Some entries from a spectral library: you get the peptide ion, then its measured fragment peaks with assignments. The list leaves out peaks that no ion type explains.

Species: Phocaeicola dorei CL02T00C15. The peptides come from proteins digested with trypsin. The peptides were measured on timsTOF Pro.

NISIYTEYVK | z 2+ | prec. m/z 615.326
200.139=6 "a2" | 228.135=5 "b2" | 297.156=12 "b3-H2O" | 409.247=11 "y3" |
458.248=4 "y7 2+" | 465.234=8 "internal SIYT" | 538.291=12 "y4" | 557.227=7 "internal YTEY" |
621.318=3 "y5-H2O" | 639.337=24 "y5" | 802.396=59 "y6" | 915.480=22 "y7" |
984.498=5 "y8-H2O" | 1002.513=100 "y8" | 1115.594=3 "y9"
ID confidence: very strong, 99%

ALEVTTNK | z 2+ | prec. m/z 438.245
314.170=8 "b3" | 362.203=32 "y3" | 413.242=6 "b4" | 463.252=46 "y4" |
544.307=7 "y5-H2O" | 562.315=58 "y5" | 597.320=6 "b6-H2O" | 673.352=36 "y6-H2O" |
691.361=100 "y6" | 804.442=7 "y7"
ID confidence: very strong, 99%